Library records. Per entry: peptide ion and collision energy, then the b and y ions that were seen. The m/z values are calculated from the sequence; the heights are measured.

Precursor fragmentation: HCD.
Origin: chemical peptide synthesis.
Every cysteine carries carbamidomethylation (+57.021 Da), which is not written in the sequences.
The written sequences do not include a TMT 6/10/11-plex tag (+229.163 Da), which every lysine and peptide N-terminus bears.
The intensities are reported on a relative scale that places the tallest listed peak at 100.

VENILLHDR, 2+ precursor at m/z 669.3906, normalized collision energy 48
175.119   98 y1+
290.146   14 y2+
329.239   29 b1+
427.205   11 y3+
458.281   38 b2+
540.289   8 y4+
572.324   100 b3+
653.373   5 y5+
685.408   49 b4+
766.457   3 y6+
798.492   22 b5+
880.500   4 y7+
911.576   3 b6+
1009.543   3 y8+

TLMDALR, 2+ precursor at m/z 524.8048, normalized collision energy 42
175.119   100 y1+
288.203   5 y2+
331.218   19 b1+
359.240   71 y3+
444.302   30 b2+
575.342   17 b3+
605.308   7 y5+
690.369   96 b4+
718.392   8 y6+
761.406   31 b5+
874.491   9 b6+

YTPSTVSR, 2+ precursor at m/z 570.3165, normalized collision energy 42
175.119   100 y1+
262.151   11 y2+
393.234   37 b1+
494.281   47 b2+
646.352   42 y6+
678.366   16 b4+
747.400   18 y7+
779.414   33 b5+
878.482   7 b6+